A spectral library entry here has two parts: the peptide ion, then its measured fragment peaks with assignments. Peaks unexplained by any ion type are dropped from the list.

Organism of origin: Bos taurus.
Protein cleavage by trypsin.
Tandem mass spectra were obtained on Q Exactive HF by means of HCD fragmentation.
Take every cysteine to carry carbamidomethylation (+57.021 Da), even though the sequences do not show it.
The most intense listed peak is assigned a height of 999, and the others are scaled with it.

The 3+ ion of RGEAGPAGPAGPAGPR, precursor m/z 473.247
141.102	182	int. PA-28
155.082	141	int. GP
169.098	117	int. PA
175.119	245	y1
226.119	229	int. AGP
249.146	81	y5^2
255.146	75	y2-17
272.171	149	y2
284.645	131	b6^2
329.194	84	y3
361.701	165	y8^2
400.231	138	y4
471.231	721	b5
497.284	498	y5
554.305	804	y6
611.327	188	a7
625.342	463	y7
639.321	223	b7
696.343	999	b8
722.395	395	y8
779.414	206	y9
850.450	72	y10
ID confidence: 99%

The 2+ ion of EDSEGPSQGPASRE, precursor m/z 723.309
169.097	77	int. PA
217.081	183	a2
227.067	108	b2-18
242.112	94	int. GPS
245.078	113	b2
304.110	262	a3
314.099	215	b3-18
391.192	170	y3
559.285	361	y5
616.305	999	y6
744.357	135	y7
831.389	175	y8
928.443	532	y9
985.468	605	y10
ID confidence: 99%

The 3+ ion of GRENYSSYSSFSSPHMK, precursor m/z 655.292
415.211	433	y3
512.264	719	y4
620.276	330	b5
686.327	999	y6
794.343	762	b7
833.395	860	y7
920.426	557	y8
957.404	406	b8
1007.452	545	y9
ID confidence: 99%

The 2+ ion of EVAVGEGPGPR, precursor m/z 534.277
143.118	188	int. VA-28
171.113	77	int. VA
175.119	109	y1
201.123	528	a2
211.108	115	b2-18
229.117	239	b2
282.144	173	b3-18
300.155	167	b3
426.245	86	y4
483.265	299	y5
612.306	95	y6
669.330	999	y7
768.399	302	y8
839.436	461	y9
921.482	168	y10-17
ID confidence: 99%